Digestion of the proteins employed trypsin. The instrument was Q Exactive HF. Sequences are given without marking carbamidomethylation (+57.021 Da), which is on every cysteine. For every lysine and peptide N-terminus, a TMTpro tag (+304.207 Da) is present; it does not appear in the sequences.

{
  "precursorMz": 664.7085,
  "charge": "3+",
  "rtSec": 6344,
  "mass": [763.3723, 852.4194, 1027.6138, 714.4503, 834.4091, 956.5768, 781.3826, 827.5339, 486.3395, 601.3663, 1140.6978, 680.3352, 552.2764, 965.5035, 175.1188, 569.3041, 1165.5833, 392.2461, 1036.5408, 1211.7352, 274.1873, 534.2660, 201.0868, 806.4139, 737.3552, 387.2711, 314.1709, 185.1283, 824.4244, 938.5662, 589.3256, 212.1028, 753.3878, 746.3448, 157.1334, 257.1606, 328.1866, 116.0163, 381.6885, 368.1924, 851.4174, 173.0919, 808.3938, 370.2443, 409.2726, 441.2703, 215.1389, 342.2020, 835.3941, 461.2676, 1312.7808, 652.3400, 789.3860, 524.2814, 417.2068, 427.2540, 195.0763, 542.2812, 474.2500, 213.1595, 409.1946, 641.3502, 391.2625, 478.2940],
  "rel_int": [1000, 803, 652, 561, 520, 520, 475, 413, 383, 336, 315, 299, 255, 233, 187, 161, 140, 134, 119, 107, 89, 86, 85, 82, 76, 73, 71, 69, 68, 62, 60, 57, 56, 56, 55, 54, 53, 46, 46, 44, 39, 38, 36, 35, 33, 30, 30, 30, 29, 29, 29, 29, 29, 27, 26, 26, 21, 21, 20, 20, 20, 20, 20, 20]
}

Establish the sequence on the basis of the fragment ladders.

The 3+ precursor ion, m/z 664.7085, has neutral mass 1991.104 Da.

The y-ion series, read from the C-terminus, with a start of 19.018 (water plus a proton):
y1 175.1188: +156.1010 = R
y2 274.1873: +99.0685 = V
y3 387.2711: +113.0838 = L/I
y4 486.3395: +99.0684 = V
y5 601.3663: +115.0268 = D
y6 714.4503: +113.0840 = L/I
y7 827.5339: +113.0836 = L/I
y8 956.5768: +129.0429 = E
y9 1027.6138: +71.0370 = A
y10 1140.6978: +113.0840 = L/I
y11 1211.7352: +71.0374 = A
y12 1312.7808: +101.0456 = T
From the last y ion up to MH+: 679.33 = an open gap

We read the b series from the N-terminus, starting from a proton (1.007):
b1 392.2461: +391.2388 = S with the terminal +304.21
b2 552.2764: +160.0303 = C(+57.02)
b3 680.3352: +128.0588 = Q
b4 781.3826: +101.0474 = T
b5 852.4194: +71.0368 = A
b6 965.5035: +113.0841 = L/I
b7 1036.5408: +71.0373 = A
b8 1165.5833: +129.0425 = E

The matched peptide is SCQTALAEILDVLVR, calculated mass 1991.105 Da. These steps cannot tell L from I.

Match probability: 99%
Marked peaks: 175.1188 is y1, 274.1873 is y2, 387.2711 is y3, 486.3395 is y4, 601.3663 is y5, 714.4503 is y6, 827.5339 is y7, 956.5768 is y8, 1027.6138 is y9, 1140.6978 is y10, 1211.7352 is y11, 1312.7808 is y12, 392.2461 is b1, 552.2764 is b2, 680.3352 is b3, 781.3826 is b4, 852.4194 is b5, 965.5035 is b6, 1036.5408 is b7, 1165.5833 is b8, 257.1606 is y2-NH3, 370.2443 is y3-NH3, 938.5662 is y8-H2O, 534.2660 is b2-H2O, 763.3723 is b4-H2O, 834.4091 is b5-H2O, 835.3941 is b5-NH3, 524.2814 is a2, 652.3400 is a3, 753.3878 is a4, 824.4244 is a5, 157.1334 is int(AL-CO), 173.0919 is int(TA), 185.1283 is int(AL), 201.0868 is int(AE), 213.1595 is int(VL), 314.1709 is int(LAE), 328.1866 is int(LDV), 342.2020 is int(ILD), 427.2540 is int(LAEI), 441.2703 is int(ILDV)